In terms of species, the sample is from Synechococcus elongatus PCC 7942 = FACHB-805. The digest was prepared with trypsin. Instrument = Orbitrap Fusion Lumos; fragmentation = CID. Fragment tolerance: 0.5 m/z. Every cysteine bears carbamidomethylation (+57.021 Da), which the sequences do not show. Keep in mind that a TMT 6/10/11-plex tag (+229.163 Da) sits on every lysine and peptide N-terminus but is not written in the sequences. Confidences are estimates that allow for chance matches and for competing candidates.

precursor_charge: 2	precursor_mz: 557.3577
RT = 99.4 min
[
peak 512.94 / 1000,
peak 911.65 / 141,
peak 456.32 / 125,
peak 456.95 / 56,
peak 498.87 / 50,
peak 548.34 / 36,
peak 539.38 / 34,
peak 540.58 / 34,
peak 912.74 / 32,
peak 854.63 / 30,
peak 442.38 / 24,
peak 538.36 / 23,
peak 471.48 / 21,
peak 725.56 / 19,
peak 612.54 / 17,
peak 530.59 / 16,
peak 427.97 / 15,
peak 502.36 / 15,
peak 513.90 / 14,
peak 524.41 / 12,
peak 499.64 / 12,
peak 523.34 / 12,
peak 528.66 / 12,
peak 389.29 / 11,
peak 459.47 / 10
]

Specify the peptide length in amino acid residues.
The peptide is 9 residues long.

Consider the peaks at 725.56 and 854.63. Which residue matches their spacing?
Subtraction gives 129.07, which matches the residue mass of glutamate (E) (129.04).

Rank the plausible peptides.
VLAVLEGIA
Chance of being right: 99%

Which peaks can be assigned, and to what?
911.65 b7
548.34 precursor-H2O^2
912.74 b7 13C
854.63 b6
442.38 b2
725.56 b5
612.54 b4

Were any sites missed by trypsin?
The peptide contains none.

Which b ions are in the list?
b2, b4, b5, b6 and b7.

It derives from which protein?
Catalase-peroxidase (katG, Q31MN3), residues 506 to 514.

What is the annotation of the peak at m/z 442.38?
The identity of the m/z 442.38 peak is b2: the first 2 residues (VL), charge 1+.